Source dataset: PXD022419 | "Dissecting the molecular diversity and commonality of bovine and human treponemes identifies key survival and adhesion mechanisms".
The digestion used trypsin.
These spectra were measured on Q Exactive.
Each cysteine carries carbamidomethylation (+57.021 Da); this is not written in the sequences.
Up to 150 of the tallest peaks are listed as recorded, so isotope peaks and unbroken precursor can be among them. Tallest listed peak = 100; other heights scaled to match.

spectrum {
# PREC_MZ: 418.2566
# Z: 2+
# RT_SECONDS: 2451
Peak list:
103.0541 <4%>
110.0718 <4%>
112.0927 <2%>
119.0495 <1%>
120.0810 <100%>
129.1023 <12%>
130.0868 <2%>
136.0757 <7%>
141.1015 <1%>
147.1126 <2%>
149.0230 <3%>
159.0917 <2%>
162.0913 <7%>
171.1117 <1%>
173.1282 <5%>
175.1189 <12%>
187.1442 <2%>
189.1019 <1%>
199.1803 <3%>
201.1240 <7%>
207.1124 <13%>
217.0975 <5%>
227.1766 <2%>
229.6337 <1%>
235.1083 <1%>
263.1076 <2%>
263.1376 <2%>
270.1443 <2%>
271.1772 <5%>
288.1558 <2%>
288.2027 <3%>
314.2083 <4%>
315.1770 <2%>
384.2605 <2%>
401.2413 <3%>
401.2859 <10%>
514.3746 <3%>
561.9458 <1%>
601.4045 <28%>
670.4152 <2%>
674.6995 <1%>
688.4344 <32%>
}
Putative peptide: FSSILIR
Conf.: 0.50
Other candidates: FSSIILR - 0.50
Fragment matches under the best match:
immonium F: 120.0810
internal-SI-CO: 173.1282
y1: 175.1189
internal-IL-CO: 199.1803
internal-SI: 201.1240
a2: 207.1124
b2-H2O: 217.0975
internal-IL: 227.1766
b2: 235.1083
internal-SSI-H2O: 270.1443
y2-NH3: 271.1772
internal-SSI: 288.1558
y2: 288.2027
internal-SIL: 314.2083
y3-NH3: 384.2605
internal-SSIL: 401.2413
y3: 401.2859
y4: 514.3746
y5: 601.4045
y6-H2O: 670.4152
y6: 688.4344